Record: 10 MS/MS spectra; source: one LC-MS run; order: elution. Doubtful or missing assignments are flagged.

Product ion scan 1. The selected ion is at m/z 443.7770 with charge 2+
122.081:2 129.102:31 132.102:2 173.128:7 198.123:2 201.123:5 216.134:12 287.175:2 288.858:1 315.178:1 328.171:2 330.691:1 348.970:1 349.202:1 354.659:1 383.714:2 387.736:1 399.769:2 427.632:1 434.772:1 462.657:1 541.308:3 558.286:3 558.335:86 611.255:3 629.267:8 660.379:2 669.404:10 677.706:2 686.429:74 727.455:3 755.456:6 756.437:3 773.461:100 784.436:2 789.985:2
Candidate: no reliable match
Observed mass: 885.539 Da

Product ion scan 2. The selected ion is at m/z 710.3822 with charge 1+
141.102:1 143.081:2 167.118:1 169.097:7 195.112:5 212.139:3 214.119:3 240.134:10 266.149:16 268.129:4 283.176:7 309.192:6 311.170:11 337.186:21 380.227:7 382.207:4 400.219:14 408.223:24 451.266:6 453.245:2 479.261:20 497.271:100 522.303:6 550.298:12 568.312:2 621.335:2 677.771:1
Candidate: AAAPAAPAA
Conf.: 0.65
Alternative assignments: PAAAAPAAA (prob. 0.30)
Different peptides fit this precursor.
Observed mass: 709.375 Da
Ions assigned (first sequence):
141.102 1 internal-AP-CO
143.081 2 b2
167.118 1 ?
169.097 7 internal-AP
195.112 5 ?
212.139 3 ?
214.119 3 b3
240.134 10 y3-H2O
266.149 16 ?
268.129 4 ?
283.176 7 a4
309.192 6 ?
311.170 11 b4
337.186 21 internal-PAAP
380.227 7 ?
382.207 4 b5
400.219 14 y5
408.223 24 internal-PAAPA
451.266 6 ?
453.245 2 b6
479.261 20 ?
497.271 100 y6
522.303 6 a7
550.298 12 b7
568.312 2 y7
621.335 2 b8
677.771 1 ?

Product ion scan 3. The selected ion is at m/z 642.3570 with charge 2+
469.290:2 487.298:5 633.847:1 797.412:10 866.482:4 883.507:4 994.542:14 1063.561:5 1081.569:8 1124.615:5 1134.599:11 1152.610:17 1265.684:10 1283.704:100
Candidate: unassigned
Observed mass: 1282.699 Da

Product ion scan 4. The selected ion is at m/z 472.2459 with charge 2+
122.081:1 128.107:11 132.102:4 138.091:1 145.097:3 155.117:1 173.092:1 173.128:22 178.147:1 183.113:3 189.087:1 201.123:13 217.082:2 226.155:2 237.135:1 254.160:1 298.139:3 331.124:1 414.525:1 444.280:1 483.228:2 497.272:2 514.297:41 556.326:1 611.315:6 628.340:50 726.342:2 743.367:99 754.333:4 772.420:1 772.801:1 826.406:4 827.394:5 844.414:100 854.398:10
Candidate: VTDNPREL
Conf.: 0.95
Alternative assignments: none
Modified residues: none; Cleavages seen: 5 of 7; Observed mass: 942.477 Da
Ions assigned:
122.081 1 ?
128.107 11 ?
132.102 4 y1
138.091 1 ?
145.097 3 ?
155.117 1 ?
173.092 1 ?
173.128 22 a2
178.147 1 ?
183.113 3 b2-H2O
189.087 1 internal-TD-CO
201.123 13 b2
217.082 2 internal-TD
226.155 2 ?
237.135 1 ?
254.160 1 internal-PR
298.139 3 b3-H2O
331.124 1 internal-TDN
414.525 1 ?
444.280 1 ?
483.228 2 internal-DNPR
497.272 2 y4-NH3
514.297 41 y4
556.326 1 ?
611.315 6 y5-NH3
628.340 50 y5
726.342 2 y6-NH3
743.367 99 y6
754.333 4 ?
772.420 1 ?
772.801 1 ?
826.406 4 y7-H2O
827.394 5 y7-NH3
844.414 100 y7
854.398 10 ?

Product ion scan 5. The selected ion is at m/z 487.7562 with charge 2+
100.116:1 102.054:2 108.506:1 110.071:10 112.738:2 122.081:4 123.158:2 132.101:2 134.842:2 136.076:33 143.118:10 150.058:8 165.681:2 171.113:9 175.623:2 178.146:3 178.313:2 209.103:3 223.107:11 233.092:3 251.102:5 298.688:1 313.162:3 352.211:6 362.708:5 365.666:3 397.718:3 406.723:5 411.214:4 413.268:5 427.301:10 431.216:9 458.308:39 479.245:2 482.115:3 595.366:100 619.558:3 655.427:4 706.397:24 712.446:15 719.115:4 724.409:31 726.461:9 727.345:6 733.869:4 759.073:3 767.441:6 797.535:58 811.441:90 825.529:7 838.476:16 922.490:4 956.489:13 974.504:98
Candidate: YSEHGRIL
Conf.: 0.98
Alternative assignments: none
Modified residues: none; Cleavages seen: 6 of 7; Observed mass: 973.498 Da
Ions assigned:
100.116 1 ?
102.054 2 Imm-E
108.506 1 ?
110.071 10 Imm-H
112.738 2 ?
122.081 4 ?
123.158 2 ?
132.101 2 y1
134.842 2 ?
136.076 33 Imm-Y
143.118 10 ?
150.058 8 ?
165.681 2 ?
171.113 9 ?
175.623 2 ?
178.146 3 ?
178.313 2 ?
209.103 3 ?
223.107 11 a2
233.092 3 b2-H2O
251.102 5 b2
298.688 1 ?
313.162 3 ?
352.211 6 ?
362.708 5 y6++
365.666 3 b6++
397.718 3 ?
406.723 5 ?
411.214 4 ?
413.268 5 ?
427.301 10 ?
431.216 9 ?
458.308 39 y4
479.245 2 precursor-NH3++
482.115 3 ?
595.366 100 y5
619.558 3 ?
655.427 4 ?
706.397 24 y6-H2O
712.446 15 ?
719.115 4 ?
724.409 31 y6
726.461 9 ?
727.345 6 ?
733.869 4 ?
759.073 3 ?
767.441 6 ?
797.535 58 ?
811.441 90 y7
825.529 7 ?
838.476 16 ?
922.490 4 ?
956.489 13 ?
974.504 98 precursor

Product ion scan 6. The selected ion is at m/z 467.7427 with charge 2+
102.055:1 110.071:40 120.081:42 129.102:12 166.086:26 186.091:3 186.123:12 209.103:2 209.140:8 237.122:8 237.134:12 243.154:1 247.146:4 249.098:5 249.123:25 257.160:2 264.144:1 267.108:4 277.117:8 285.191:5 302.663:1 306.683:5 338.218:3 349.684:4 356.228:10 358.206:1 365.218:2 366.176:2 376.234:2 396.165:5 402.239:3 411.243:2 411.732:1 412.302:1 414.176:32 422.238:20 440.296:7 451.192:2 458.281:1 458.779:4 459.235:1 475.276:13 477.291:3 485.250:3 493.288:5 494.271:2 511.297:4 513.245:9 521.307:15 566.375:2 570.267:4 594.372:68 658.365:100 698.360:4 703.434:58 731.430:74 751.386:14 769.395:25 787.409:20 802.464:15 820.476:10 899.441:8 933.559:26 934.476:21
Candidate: no confident match
Observed mass: 933.471 Da

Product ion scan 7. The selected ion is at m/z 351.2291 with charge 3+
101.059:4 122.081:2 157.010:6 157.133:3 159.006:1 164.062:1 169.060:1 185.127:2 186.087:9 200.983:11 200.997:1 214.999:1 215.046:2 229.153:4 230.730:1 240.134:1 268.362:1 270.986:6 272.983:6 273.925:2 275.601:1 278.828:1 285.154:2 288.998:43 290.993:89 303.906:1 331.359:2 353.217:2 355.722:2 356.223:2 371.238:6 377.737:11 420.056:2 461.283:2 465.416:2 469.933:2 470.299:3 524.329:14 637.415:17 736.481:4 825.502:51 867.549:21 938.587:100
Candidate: LAPKNLRGAL-[Amidated]
Conf.: 0.60
Alternative assignments: none
Observed mass: 1050.665 Da
Ions assigned:
101.059 4 ?
122.081 2 ?
157.010 6 ?
157.133 3 a2
159.006 1 ?
164.062 1 ?
169.060 1 ?
185.127 2 b2
186.087 9 ?
200.983 11 ?
200.997 1 ?
214.999 1 ?
215.046 2 ?
229.153 4 ?
230.730 1 ?
240.134 1 ?
268.362 1 ?
270.986 6 ?
272.983 6 ?
273.925 2 ?
275.601 1 ?
278.828 1 ?
285.154 2 ?
288.998 43 ?
290.993 89 ?
303.906 1 ?
331.359 2 ?
353.217 2 ?
355.722 2 ?
356.223 2 ?
371.238 6 ?
377.737 11 ?
420.056 2 ?
461.283 2 b9++
465.416 2 ?
469.933 2 ?
470.299 3 ?
524.329 14 ?
637.415 17 ?
736.481 4 ?
825.502 51 ?
867.549 21 y8
938.587 100 y9

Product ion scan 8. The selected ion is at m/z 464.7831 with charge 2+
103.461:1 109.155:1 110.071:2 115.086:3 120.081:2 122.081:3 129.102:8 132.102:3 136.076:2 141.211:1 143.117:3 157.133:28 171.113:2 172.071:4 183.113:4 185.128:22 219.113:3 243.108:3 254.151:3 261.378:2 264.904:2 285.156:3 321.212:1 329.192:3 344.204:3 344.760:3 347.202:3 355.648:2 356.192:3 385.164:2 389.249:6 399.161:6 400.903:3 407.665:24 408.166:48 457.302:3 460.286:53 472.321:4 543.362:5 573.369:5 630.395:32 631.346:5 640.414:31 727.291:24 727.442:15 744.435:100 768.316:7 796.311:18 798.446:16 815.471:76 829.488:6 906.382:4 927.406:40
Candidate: IANGIATRL
Conf.: 0.99
Alternative assignments: none
Modified residues: none; Cleavages seen: 7 of 8; Observed mass: 927.552 Da
Ions assigned:
103.461 1 ?
109.155 1 ?
110.071 2 ?
115.086 3 ?
120.081 2 ?
122.081 3 ?
129.102 8 ?
132.102 3 y1
136.076 2 ?
141.211 1 ?
143.117 3 internal-GI-CO
157.133 28 a2
171.113 2 internal-GI
172.071 4 internal-NG
183.113 4 ?
185.128 22 b2
219.113 3 ?
243.108 3 internal-ANG
254.151 3 ?
261.378 2 ?
264.904 2 ?
285.156 3 internal-NGI
321.212 1 ?
329.192 3 internal-ATR
344.204 3 ?
344.760 3 ?
347.202 3 ?
355.648 2 ?
356.192 3 b4
385.164 2 ?
389.249 6 y3
399.161 6 ?
400.903 3 ?
407.665 24 ?
408.166 48 ?
457.302 3 ?
460.286 53 y4
472.321 4 ?
543.362 5 ?
573.369 5 y5
630.395 32 y6
631.346 5 ?
640.414 31 ?
727.291 24 ?
727.442 15 ?
744.435 100 y7
768.316 7 ?
796.311 18 ?
798.446 16 y8-NH3
815.471 76 y8
829.488 6 ?
906.382 4 ?
927.406 40 ?

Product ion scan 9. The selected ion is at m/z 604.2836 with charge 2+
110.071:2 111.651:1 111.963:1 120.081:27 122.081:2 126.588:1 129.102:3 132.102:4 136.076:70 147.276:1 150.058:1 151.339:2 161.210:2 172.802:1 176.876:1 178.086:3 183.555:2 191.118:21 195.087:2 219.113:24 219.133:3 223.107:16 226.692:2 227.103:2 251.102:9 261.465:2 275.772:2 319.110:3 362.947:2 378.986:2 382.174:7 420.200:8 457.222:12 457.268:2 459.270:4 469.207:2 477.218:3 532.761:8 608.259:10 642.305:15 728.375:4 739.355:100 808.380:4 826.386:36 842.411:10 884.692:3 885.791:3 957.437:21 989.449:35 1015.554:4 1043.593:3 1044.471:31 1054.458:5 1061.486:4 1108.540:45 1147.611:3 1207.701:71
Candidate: FAYSPGGAHGML
Conf.: 0.95
Alternative assignments: none
Modified residues: none; Cleavages seen: 6 of 11; Observed mass: 1206.553 Da
Ions assigned:
110.071 2 Imm-H
111.651 1 ?
111.963 1 ?
120.081 27 Imm-F
122.081 2 ?
126.588 1 ?
129.102 3 ?
132.102 4 y1
136.076 70 Imm-Y
147.276 1 ?
150.058 1 ?
151.339 2 ?
161.210 2 ?
172.802 1 ?
176.876 1 ?
178.086 3 ?
183.555 2 ?
191.118 21 a2
195.087 2 internal-HG
219.113 24 b2
219.133 3 ?
223.107 16 internal-YS-CO
226.692 2 ?
227.103 2 ?
251.102 9 internal-YS
261.465 2 ?
275.772 2 ?
319.110 3 ?
362.947 2 ?
378.986 2 ?
382.174 7 b3
420.200 8 internal-PGGAH
457.222 12 y4
457.268 2 ?
459.270 4 ?
469.207 2 b4
477.218 3 internal-PGGAHG
532.761 8 ?
608.259 10 ?
642.305 15 y7
728.375 4 ?
739.355 100 y8
808.380 4 y9-H2O
826.386 36 y9
842.411 10 ?
884.692 3 ?
885.791 3 ?
957.437 21 ?
989.449 35 y10
1015.554 4 ?
1043.593 3 ?
1044.471 31 ?
1054.458 5 ?
1061.486 4 ?
1108.540 45 ?
1147.611 3 ?
1207.701 71 ?

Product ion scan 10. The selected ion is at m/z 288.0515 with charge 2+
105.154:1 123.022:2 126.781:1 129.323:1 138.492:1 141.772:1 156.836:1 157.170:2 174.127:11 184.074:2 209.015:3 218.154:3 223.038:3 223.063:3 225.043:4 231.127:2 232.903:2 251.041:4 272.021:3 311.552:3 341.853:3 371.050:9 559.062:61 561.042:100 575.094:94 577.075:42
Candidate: unknown
Observed mass: 574.088 Da

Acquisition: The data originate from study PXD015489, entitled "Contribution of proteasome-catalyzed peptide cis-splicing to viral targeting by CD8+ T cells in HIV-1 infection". organism=Homo sapiens. The study asks whether proteasome-catalyzed peptide cis-splicing generates HLA class I-bound HIV-1 epitopes on infected cells. HLA-I peptides were immunoprecipitated from HIV-1-infected and uninfected human cell lines (C8166 T cells and CD4.221 single HLA allele transfectants) and sequenced de novo by LC-MS/MS to find spliced viral peptides. Sample conditions: strain: CD4.221 HLA-C*03:03 transfectant; material: B cell line cells; treatment: HIV-1 NL4-3 infection; extract: HLA class I-bound peptides (W6/32 immunoprecipitation). No protease step here; the peptides were measured undigested. MS instrument: Orbitrap Fusion Lumos.